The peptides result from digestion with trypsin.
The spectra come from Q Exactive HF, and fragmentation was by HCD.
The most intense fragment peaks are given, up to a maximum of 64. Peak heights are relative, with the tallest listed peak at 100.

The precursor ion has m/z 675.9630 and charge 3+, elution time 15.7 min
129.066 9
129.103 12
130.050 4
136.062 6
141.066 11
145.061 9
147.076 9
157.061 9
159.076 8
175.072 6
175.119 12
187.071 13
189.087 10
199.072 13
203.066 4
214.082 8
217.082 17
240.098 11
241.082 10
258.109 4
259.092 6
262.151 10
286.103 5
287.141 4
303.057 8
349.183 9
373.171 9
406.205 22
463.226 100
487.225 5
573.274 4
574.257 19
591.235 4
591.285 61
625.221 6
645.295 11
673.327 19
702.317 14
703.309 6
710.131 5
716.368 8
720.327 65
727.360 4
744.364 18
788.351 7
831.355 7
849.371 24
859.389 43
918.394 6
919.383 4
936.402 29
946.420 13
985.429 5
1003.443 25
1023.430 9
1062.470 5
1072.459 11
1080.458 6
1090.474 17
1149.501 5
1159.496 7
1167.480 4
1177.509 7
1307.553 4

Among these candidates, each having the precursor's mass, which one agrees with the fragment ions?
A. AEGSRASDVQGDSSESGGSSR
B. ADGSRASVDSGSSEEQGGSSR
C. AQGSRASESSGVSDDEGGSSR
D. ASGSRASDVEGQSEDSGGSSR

Answer: B (ADGSRASVDSGSSEEQGGSSR).

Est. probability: 99%
Peak annotations:
175.12: y1
262.15: y2
349.18: y3
406.21: y4
463.23: y5
591.29: y6
720.33: y7
849.37: y8
936.40: y9
1023.43: y10
1080.46: y11
1167.48: y12
187.07: b2
487.23: b5
645.30: b7
744.36: b8
859.39: b9
946.42: b10
1003.44: b11
1090.47: b12
1177.51: b13
573.27: y6-H2O
574.26: y6-NH3
287.14: y6-H2O^2+
702.32: y7-H2O
831.36: y8-H2O
918.39: y9-H2O
919.38: y9-NH3
985.43: b11-H2O
1072.46: b12-H2O
1159.50: b13-H2O
159.08: a2
716.37: a8
145.06: GS internal
147.08: SS-CO internal
157.06: SS-H2O internal
175.07: SS internal
189.09: SE-CO internal
199.07: SE-H2O internal
203.07: DS internal
217.08: SE internal
240.10: EQ-H2O internal
241.08: EE-H2O internal
258.11: EQ internal
259.09: EE internal
373.17: ASVD internal